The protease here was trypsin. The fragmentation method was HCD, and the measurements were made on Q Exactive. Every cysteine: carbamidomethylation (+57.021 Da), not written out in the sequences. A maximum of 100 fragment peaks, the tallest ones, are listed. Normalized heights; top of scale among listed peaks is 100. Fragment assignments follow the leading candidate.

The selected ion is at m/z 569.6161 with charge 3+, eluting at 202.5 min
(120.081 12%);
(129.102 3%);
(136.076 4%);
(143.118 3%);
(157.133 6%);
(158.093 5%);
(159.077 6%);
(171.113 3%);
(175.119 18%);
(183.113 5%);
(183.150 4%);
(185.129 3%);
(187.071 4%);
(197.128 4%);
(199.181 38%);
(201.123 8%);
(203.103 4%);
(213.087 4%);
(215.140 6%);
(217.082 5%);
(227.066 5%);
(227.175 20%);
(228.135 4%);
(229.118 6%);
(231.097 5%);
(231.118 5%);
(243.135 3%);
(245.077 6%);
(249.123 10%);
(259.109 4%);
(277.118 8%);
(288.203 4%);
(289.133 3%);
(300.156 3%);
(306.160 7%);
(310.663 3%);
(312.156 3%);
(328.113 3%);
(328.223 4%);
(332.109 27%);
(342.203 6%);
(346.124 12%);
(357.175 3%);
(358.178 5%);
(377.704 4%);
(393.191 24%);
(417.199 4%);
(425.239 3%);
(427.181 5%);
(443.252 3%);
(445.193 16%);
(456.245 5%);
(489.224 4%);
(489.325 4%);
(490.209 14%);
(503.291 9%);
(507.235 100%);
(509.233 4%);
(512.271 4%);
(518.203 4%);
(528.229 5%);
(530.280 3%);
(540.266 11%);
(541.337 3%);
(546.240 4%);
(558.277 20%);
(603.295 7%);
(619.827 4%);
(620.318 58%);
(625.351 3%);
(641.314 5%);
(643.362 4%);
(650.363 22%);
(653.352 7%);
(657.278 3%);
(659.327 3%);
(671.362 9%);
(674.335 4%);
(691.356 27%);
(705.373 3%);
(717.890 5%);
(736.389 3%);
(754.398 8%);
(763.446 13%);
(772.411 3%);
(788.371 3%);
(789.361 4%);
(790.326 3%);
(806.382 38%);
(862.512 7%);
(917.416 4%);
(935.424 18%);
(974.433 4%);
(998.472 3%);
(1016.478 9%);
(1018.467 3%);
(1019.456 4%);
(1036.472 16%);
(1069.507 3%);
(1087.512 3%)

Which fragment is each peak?
175.12 [y1 +R] | 306.16 [y2 +M] | 393.19 [y3 +S] | 507.24 [y4 +N] | 620.32 [y5 +L] | 310.66 [y5²⁺] | 691.36 [y6 +A] | 806.38 [y7 +D] | 935.42 [y8 +E] | 1036.47 [y9 +T] | 227.18 [b2 +LL] | 328.22 [b3 +T] | 443.25 [b4 +D] | 558.28 [b5 +D] | 671.36 [b6 +I] | 772.41 [b7 +T] | 1016.48 [b9 +ED] | 1087.51 [b10 +A] | 158.09 [y1-NH3] | 289.13 [y2-NH3] | 489.22 [y4-H2O] | 490.21 [y4-NH3] | 603.30 [y5-NH3] | 674.34 [y6-NH3] | 788.37 [y7-H2O] | 789.36 [y7-NH3] | 917.42 [y8-H2O] | 1018.47 [y9-H2O] | 1019.46 [y9-NH3] | 425.24 [b4-H2O] | 540.27 [b5-H2O] | 653.35 [b6-H2O] | 754.40 [b7-H2O] | 998.47 [b9-H2O] | 1069.51 [b10-H2O] | 199.18 [a2] | 530.28 [a5] | 643.36 [a6] | 157.13 [internal AL-CO] | 159.08 [internal DA-CO] | 185.13 [internal AL] | 187.07 [internal DA] | 197.13 [internal LT-H2O] | 201.12 [internal DI-CO] | 203.10 [internal TE-CO] | 213.09 [internal TE-H2O] | 215.14 [internal LT] | 217.08 [internal TD] | 227.07 [internal ED-H2O] | 228.14 [internal LN] | 229.12 [internal DI] | 231.10 [internal TE] | 245.08 [internal ED] | 300.16 [internal DAL] | 328.11 [internal TED-H2O] | 332.11 [internal TDD] | 346.12 [internal TED] | 445.19 [internal LTDD]

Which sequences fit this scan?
{"LLTDDITEDALNSMR": "99%"}

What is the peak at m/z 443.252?
m/z 443.252 represents b4, namely the first 4 residues (LLTD), charge 1+.

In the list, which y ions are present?
y1, y2, y3, y4, y5, y6, y7, y8 and y9.

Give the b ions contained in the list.
b2, b3, b4, b5, b6, b7, b9 and b10.

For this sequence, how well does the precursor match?
The error is +4.2 ppm relative to the theoretical m/z of 569.6137.